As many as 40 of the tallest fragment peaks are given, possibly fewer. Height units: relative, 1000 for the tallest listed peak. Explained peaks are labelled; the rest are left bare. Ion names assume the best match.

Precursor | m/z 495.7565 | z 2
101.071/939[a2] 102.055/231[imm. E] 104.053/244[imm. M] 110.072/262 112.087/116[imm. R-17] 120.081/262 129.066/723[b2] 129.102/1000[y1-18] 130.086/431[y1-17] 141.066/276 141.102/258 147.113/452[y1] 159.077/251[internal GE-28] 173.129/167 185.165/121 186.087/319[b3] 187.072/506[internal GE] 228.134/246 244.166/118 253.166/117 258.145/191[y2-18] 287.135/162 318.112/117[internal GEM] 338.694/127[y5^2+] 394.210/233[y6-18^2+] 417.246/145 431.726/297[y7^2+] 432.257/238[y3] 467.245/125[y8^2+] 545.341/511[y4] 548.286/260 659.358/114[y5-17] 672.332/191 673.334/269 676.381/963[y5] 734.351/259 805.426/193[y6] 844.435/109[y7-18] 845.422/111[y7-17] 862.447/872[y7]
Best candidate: GAGEMLREK
Probability correct: 0.99
Mods: none
Mass error: +2.0 ppm
Intensity explained: 75%
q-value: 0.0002
Measured neutral mass: 989.498 Da
Residues whose order the peaks leave open: R7-E8

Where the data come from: Sample organism: Mus musculus. The sample: fraction: SAX fraction pH 11. The proteins had been digested by trypsin. The method of fragmentation was HCD.